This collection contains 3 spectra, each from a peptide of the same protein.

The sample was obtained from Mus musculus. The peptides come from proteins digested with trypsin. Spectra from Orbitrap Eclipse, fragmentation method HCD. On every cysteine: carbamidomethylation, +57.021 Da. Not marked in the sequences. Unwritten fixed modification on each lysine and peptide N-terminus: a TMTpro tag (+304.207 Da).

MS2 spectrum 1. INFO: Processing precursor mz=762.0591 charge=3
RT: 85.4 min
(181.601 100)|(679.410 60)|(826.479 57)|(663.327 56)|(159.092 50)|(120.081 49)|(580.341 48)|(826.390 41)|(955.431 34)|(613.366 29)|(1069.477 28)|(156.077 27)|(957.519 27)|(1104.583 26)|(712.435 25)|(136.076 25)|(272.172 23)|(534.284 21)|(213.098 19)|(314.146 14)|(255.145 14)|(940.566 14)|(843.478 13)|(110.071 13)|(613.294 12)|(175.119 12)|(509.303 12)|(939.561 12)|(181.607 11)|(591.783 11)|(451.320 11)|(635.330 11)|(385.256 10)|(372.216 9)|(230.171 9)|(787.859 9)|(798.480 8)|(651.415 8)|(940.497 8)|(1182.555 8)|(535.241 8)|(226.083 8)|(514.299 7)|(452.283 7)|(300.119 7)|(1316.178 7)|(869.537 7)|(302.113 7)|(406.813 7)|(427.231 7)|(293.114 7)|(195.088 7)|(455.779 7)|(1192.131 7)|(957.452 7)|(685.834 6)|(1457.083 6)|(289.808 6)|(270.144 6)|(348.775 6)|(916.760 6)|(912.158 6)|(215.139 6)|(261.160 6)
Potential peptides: {"FGAVFLWDTGSSVGEITGH": "confident"}
Annotation:
(181.601 100) (n/a)|(679.410 60) (b4)|(826.479 57) (b5)|(663.327 56) (n/a)|(159.092 50) (immonium W)|(120.081 49) (immonium F)|(580.341 48) (b3)|(826.390 41) (n/a)|(955.431 34) (n/a)|(613.366 29) (n/a)|(1069.477 28) (n/a)|(156.077 27) (y1)|(957.519 27) (n/a)|(1104.583 26) (n/a)|(712.435 25) (n/a)|(136.076 25) (n/a)|(272.172 23) (n/a)|(534.284 21) (n/a)|(213.098 19) (y2)|(314.146 14) (y3)|(255.145 14) (n/a)|(940.566 14) (n/a)|(843.478 13) (n/a)|(110.071 13) (immonium H)|(613.294 12) (y6)|(175.119 12) (n/a)|(509.303 12) (b2)|(939.561 12) (b6)|(181.607 11) (n/a)|(591.783 11) (n/a)|(451.320 11) (n/a)|(635.330 11) (n/a)|(385.256 10) (n/a)|(372.216 9) (n/a)|(230.171 9) (n/a)|(787.859 9) (n/a)|(798.480 8) (a5)|(651.415 8) (a4)|(940.497 8) (n/a)|(1182.555 8) (n/a)|(535.241 8) (n/a)|(226.083 8) (n/a)|(514.299 7) (n/a)|(452.283 7) (b1)|(300.119 7) (n/a)|(1316.178 7) (n/a)|(869.537 7) (n/a)|(302.113 7) (n/a)|(406.813 7) (n/a)|(427.231 7) (y4)|(293.114 7) (n/a)|(195.088 7) (y2-H2O)|(455.779 7) (n/a)|(1192.131 7) (n/a)|(957.452 7) (n/a)|(685.834 6) (n/a)|(1457.083 6) (n/a)|(289.808 6) (n/a)|(270.144 6) (n/a)|(348.775 6) (n/a)|(916.760 6) (n/a)|(912.158 6) (n/a)|(215.139 6) (n/a)|(261.160 6) (n/a)

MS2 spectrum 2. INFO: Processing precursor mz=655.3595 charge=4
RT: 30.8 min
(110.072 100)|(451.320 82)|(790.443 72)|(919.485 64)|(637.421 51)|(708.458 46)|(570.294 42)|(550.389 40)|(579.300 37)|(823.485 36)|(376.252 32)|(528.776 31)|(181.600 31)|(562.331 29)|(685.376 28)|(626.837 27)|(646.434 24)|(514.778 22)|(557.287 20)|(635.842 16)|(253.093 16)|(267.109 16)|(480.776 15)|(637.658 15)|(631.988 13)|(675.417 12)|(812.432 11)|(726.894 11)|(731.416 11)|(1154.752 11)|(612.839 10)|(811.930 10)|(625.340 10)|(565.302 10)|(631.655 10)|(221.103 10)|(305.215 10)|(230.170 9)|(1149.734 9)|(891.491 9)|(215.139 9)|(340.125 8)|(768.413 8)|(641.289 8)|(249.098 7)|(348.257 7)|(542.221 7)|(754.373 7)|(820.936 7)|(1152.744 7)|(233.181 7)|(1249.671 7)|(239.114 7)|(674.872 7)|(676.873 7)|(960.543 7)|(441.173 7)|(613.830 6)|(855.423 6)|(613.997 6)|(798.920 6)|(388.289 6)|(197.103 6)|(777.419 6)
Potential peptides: {"AWLDEHTLVTTSHDASVK": "confident"}
Annotation:
(110.072 100) (immonium H)|(451.320 82) (y1)|(790.443 72) (b4)|(919.485 64) (b5)|(637.421 51) (y3)|(708.458 46) (y4)|(570.294 42) (b7-H2O^2)|(550.389 40) (y2)|(579.300 37) (b7^2)|(823.485 36) (y5)|(376.252 32) (b1)|(528.776 31) (b6^2)|(181.600 31) (n/a)|(562.331 29) (b2)|(685.376 28) (b9^2)|(626.837 27) (b8-H2O^2)|(646.434 24) (n/a)|(514.778 22) (n/a)|(557.287 20) (n/a)|(635.842 16) (b8^2)|(253.093 16) (internal HD)|(267.109 16) (internal EH)|(480.776 15) (y6^2)|(637.658 15) (b14^3)|(631.988 13) (n/a)|(675.417 12) (b3)|(812.432 11) (n/a)|(726.894 11) (b10-H2O^2)|(731.416 11) (y11^2)|(1154.752 11) (n/a)|(612.839 10) (n/a)|(811.930 10) (n/a)|(625.340 10) (y9^2)|(565.302 10) (n/a)|(631.655 10) (n/a)|(221.103 10) (internal HT-H2O)|(305.215 10) (intact tag)|(230.170 9) (n/a)|(1149.734 9) (n/a)|(891.491 9) (a5)|(215.139 9) (internal TL)|(340.125 8) (internal SHD)|(768.413 8) (n/a)|(641.289 8) (n/a)|(249.098 7) (internal EH-H2O)|(348.257 7) (a1)|(542.221 7) (n/a)|(754.373 7) (n/a)|(820.936 7) (b12-H2O^2)|(1152.744 7) (n/a)|(233.181 7) (n/a)|(1249.671 7) (y9)|(239.114 7) (internal HT)|(674.872 7) (y10^2)|(676.873 7) (n/a)|(960.543 7) (y6)|(441.173 7) (internal TSHD)|(613.830 6) (n/a)|(855.423 6) (n/a)|(613.997 6) (n/a)|(798.920 6) (n/a)|(388.289 6) (n/a)|(197.103 6) (n/a)|(777.419 6) (b11-H2O^2)

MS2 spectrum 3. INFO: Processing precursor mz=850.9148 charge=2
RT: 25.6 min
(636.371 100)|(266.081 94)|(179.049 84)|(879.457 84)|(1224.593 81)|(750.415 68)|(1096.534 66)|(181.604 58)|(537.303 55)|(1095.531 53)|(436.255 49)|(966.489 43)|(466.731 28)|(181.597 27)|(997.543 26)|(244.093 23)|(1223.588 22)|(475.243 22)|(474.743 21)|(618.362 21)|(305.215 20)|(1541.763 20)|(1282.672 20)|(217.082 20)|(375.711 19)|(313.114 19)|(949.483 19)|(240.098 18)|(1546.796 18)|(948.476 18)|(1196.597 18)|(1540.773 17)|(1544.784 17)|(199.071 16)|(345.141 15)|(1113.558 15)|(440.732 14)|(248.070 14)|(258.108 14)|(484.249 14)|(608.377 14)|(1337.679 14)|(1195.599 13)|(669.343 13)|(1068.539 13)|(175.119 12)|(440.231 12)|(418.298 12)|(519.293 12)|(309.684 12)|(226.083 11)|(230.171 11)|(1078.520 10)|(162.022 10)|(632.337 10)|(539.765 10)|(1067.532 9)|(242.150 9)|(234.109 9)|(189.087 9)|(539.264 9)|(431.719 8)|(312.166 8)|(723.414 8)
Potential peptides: {"MTVNESEQLVSC": "confident"}
Annotation:
(636.371 100) (b3)|(266.081 94) (y2)|(179.049 84) (y1)|(879.457 84) (b5)|(1224.593 81) (n/a)|(750.415 68) (b4)|(1096.534 66) (b7 M+1)|(181.604 58) (n/a)|(537.303 55) (b2)|(1095.531 53) (b7)|(436.255 49) (b1)|(966.489 43) (b6)|(466.731 28) (n/a)|(181.597 27) (n/a)|(997.543 26) (n/a)|(244.093 23) (internal NE)|(1223.588 22) (b8)|(475.243 22) (n/a)|(474.743 21) (n/a)|(618.362 21) (b3-H2O)|(305.215 20) (intact tag)|(1541.763 20) (n/a)|(1282.672 20) (n/a)|(217.082 20) (internal ES)|(375.711 19) (n/a)|(313.114 19) (n/a)|(949.483 19) (b6-H2O M+1)|(240.098 18) (internal EQ-H2O)|(1546.796 18) (n/a)|(948.476 18) (b6-H2O)|(1196.597 18) (a8 M+1)|(1540.773 17) (n/a)|(1544.784 17) (n/a)|(199.071 16) (internal ES-H2O)|(345.141 15) (internal SEQ)|(1113.558 15) (n/a)|(440.732 14) (n/a)|(248.070 14) (y2-H2O)|(258.108 14) (internal EQ)|(484.249 14) (n/a)|(608.377 14) (a3)|(1337.679 14) (n/a)|(1195.599 13) (a8)|(669.343 13) (n/a)|(1068.539 13) (n/a)|(175.119 12) (n/a)|(440.231 12) (n/a)|(418.298 12) (n/a)|(519.293 12) (b2-H2O)|(309.684 12) (n/a)|(226.083 11) (internal NE-H2O)|(230.171 11) (n/a)|(1078.520 10) (n/a)|(162.022 10) (n/a)|(632.337 10) (n/a)|(539.765 10) (n/a)|(1067.532 9) (a7)|(242.150 9) (internal QL)|(234.109 9) (n/a)|(189.087 9) (internal ES-CO)|(539.264 9) (n/a)|(431.719 8) (n/a)|(312.166 8) (n/a)|(723.414 8) (n/a)

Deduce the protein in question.
WD repeat-containing protein 1 (Wdr1, O88342).

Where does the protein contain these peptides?
FGAVFLWDTGSSVGEITGH (127-145), MTVNESEQLVSC (371-382), AWLDEHTLVTTSHDASVK (583-600).

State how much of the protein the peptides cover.
The protein has 606 residues and they cover 49 of them (8%).